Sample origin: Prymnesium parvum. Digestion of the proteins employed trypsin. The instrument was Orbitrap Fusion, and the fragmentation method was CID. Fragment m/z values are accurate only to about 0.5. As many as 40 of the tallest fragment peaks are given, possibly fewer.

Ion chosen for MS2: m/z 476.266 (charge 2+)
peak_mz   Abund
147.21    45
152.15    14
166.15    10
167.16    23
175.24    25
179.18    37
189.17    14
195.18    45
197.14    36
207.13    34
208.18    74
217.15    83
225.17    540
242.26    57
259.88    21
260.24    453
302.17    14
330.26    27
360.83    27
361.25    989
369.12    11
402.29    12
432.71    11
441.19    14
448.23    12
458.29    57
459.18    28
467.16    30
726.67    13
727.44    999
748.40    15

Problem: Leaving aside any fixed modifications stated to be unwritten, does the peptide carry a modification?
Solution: No, nothing to report.

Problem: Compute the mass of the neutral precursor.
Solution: Neutral mass = 2 × (m/z − 1.00728) = 950.517 Da.

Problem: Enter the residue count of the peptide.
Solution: It contains 9 residues.

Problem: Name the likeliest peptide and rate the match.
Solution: {"SHPVEVVGK": 0.95}

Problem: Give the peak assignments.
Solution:
- y7, 727.44
- b2, 225.17
- y1, 147.21
- a2, 197.14
- b2-H2O, 207.13
- b7, 748.40

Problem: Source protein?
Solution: Acetohydroxy-acid reductoisomerase (AB1Y20_017061, A0AB34I7U5), residues 471 to 479.

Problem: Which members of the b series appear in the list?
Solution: b2 and b7.

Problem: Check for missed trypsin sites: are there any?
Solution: Missed sites: 0.

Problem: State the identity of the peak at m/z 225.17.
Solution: m/z 225.17 = b2; the first 2 residues (SH), charge 1+.